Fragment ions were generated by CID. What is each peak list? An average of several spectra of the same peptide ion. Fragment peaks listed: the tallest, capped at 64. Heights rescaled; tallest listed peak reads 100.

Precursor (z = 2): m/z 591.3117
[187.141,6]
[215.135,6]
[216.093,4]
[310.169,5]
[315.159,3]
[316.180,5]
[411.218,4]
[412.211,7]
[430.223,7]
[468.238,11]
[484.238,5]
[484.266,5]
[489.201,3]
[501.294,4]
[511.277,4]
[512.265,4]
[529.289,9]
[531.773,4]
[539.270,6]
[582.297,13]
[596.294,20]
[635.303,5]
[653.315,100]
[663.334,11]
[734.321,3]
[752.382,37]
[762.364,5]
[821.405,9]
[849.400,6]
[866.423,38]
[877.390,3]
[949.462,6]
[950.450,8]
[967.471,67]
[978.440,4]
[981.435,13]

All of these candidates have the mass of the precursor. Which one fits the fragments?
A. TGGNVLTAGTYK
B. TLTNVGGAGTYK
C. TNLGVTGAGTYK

Candidate B, TLTNVGGAGTYK. Totals of matched b and y ions: 6 for A, 14 for B and 6 for C.

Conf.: high, 99%
Peak identities:
310.169  y2
411.218  y3
468.238  y4
539.270  y5
596.294  y6
653.315  y7
752.382  y8
866.423  y9
967.471  y10
484.238  y10^2+
215.135  b2
316.180  b3
430.223  b4
529.289  b5
635.303  y7-H2O
849.400  y9-NH3
949.462  y10-H2O
950.450  y10-NH3
531.773  y11-H2O^2+
412.211  b4-H2O
511.277  b5-H2O
512.265  b5-NH3
187.141  a2
501.294  a5
582.297  precursor-H2O^2+
216.093  internal TN
315.159  internal TNV